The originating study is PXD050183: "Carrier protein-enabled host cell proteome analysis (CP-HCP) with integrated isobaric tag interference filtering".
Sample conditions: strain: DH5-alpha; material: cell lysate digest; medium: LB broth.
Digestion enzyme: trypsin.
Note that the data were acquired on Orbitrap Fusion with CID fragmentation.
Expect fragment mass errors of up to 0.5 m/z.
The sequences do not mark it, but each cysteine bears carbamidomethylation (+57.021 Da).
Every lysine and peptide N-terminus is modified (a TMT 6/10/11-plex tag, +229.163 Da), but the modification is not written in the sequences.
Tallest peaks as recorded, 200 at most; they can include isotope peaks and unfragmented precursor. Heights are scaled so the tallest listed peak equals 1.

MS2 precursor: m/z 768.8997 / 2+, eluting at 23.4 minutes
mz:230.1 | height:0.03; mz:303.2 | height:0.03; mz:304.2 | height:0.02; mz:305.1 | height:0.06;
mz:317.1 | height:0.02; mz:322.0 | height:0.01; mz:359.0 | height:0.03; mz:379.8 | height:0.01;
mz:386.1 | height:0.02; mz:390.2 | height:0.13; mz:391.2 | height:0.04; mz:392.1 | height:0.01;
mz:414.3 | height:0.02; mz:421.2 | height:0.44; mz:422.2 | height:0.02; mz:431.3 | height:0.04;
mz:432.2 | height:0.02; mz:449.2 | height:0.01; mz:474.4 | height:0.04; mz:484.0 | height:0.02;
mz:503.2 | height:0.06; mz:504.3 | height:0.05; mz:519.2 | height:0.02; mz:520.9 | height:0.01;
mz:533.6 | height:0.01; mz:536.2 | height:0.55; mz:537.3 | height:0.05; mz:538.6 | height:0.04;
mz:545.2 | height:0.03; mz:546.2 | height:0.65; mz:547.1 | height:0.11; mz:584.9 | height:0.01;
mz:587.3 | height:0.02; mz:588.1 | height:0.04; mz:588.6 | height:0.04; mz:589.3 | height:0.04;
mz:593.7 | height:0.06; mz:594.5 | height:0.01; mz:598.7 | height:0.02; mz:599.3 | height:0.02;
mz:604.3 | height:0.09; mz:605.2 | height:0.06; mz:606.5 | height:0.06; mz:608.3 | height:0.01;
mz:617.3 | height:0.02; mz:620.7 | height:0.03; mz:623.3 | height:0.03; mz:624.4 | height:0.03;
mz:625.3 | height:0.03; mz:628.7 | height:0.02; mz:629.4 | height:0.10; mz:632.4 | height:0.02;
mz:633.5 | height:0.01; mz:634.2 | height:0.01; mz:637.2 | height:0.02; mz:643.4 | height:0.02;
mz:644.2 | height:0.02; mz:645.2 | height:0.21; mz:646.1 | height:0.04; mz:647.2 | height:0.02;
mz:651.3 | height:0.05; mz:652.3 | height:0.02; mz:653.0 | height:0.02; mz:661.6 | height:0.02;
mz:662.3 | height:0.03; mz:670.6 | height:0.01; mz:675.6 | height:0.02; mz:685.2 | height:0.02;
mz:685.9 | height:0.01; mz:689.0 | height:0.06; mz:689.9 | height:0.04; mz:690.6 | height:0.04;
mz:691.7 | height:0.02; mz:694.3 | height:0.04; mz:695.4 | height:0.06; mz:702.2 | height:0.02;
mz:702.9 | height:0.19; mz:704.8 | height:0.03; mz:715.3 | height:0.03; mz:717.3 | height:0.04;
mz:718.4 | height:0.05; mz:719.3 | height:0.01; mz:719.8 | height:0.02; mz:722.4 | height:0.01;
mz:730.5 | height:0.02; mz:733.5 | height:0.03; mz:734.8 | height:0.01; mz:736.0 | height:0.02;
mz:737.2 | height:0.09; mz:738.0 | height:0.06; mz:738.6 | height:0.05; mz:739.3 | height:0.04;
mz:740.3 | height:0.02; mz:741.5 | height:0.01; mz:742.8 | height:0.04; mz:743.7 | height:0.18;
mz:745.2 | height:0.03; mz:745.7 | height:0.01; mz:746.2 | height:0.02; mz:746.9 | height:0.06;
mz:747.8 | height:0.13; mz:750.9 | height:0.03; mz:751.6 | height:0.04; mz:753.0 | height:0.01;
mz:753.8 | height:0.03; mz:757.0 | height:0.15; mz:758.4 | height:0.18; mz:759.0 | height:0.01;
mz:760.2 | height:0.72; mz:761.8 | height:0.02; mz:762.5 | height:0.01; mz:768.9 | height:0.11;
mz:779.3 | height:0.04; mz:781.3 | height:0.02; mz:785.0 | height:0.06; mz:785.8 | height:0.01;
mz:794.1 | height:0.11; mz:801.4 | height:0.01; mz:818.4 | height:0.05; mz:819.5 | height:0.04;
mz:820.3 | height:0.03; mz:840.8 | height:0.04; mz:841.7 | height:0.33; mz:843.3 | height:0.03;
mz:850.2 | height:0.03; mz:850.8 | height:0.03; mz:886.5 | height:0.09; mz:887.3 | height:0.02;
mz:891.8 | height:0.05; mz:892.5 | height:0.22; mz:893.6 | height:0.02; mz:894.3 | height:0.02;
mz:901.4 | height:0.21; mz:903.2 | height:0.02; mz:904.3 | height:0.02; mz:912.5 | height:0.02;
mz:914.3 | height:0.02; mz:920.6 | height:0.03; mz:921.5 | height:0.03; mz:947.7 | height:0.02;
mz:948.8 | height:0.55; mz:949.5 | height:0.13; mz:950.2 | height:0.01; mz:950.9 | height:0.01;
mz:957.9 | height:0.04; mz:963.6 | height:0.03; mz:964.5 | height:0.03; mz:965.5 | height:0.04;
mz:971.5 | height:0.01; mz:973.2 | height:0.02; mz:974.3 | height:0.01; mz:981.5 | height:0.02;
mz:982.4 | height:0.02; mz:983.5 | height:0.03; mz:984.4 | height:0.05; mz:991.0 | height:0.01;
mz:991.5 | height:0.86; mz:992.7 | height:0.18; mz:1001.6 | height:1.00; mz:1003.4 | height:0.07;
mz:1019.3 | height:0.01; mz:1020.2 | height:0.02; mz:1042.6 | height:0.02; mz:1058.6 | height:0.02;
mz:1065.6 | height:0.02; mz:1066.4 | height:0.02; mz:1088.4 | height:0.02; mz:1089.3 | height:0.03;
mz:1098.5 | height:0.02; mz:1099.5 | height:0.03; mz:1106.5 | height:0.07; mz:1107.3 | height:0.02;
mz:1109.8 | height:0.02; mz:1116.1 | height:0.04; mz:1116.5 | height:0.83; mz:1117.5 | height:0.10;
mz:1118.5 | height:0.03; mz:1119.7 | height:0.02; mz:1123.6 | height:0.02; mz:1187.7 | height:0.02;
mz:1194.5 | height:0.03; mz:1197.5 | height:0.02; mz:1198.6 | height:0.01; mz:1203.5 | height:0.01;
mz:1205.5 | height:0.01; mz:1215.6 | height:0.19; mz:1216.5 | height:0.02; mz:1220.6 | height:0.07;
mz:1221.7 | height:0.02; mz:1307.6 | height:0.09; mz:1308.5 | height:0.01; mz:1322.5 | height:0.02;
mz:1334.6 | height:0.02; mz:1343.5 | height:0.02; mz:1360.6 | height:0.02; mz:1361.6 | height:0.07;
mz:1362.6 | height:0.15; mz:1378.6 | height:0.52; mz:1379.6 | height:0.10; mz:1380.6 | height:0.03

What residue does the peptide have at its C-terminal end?
R = arginine.

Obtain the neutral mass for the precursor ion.
It is 1535.785 Da, since (m/z − 1.00728) × 2 gives that value.

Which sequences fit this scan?
* SNDVIQDDVFR [confident, 99%]

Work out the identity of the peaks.
y3 +VFR 421.2; y4 +D 536.2; y5 +D 651.3; y6 +Q 779.3; y6^2+ 390.2; y7 +I 892.5; y8 +V 991.5; y9 +D 1106.5; y10 +N 1220.6; b1 +S 317.1; b2 +N 431.3; b3 +D 546.2; b4 +V 645.2; b5 +I 758.4; b6 +Q 886.5; b7 +D 1001.6; b8 +D 1116.5; b9 +V 1215.6; b10 +F 1362.6; y2-NH3 305.1; y4-NH3 519.2; b7-H2O 983.5; b8-H2O 1098.5; b8-NH3 1099.5; p-H2O^2+ 760.2; y3 M+1 422.2; b2 M+1 432.2; y4 M+1 537.3; b3 M+1 547.1; b4 M+1 646.1; y5 M+1 652.3; b6 M+1 887.3; y7 M+1 893.6; y8 M+1 992.7; b8 M+1 1117.5; b9 M+1 1216.5; y10 M+1 1221.7

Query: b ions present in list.
b1, b2, b3, b4, b5, b6, b7, b8, b9 and b10.

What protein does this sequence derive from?
D-lactate dehydrogenase (ldhA, P52643), residues 272 to 282.

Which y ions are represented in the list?
y3, y4, y5, y6, y7, y8, y9 and y10.